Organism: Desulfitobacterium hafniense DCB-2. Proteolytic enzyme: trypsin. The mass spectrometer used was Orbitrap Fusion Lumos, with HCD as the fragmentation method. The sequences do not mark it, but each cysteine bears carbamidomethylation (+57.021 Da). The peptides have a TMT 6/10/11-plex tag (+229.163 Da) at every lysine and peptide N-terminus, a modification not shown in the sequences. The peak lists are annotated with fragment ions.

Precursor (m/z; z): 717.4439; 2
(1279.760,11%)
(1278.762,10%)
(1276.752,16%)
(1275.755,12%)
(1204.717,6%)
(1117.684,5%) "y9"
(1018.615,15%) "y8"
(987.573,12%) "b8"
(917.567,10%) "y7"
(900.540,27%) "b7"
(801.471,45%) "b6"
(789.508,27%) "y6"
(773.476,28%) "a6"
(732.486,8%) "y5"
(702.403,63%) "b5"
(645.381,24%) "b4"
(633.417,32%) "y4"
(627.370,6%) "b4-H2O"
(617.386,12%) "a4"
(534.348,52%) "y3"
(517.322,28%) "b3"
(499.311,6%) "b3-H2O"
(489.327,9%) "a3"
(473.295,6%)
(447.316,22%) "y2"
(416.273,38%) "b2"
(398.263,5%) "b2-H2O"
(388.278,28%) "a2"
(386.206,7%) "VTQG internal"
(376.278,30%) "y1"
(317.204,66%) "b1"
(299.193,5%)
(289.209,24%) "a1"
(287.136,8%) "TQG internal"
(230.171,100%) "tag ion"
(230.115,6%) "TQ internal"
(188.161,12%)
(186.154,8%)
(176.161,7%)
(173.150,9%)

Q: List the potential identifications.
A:
  SVTQGVVSAK	near certain

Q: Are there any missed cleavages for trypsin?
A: None.

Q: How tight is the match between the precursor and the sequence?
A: The error is +5.4 ppm relative to the theoretical m/z of 717.4400.

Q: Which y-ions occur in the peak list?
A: y1, y2, y3, y4, y5, y6, y7, y8 and y9.

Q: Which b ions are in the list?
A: b1, b2, b3, b4, b5, b6, b7 and b8.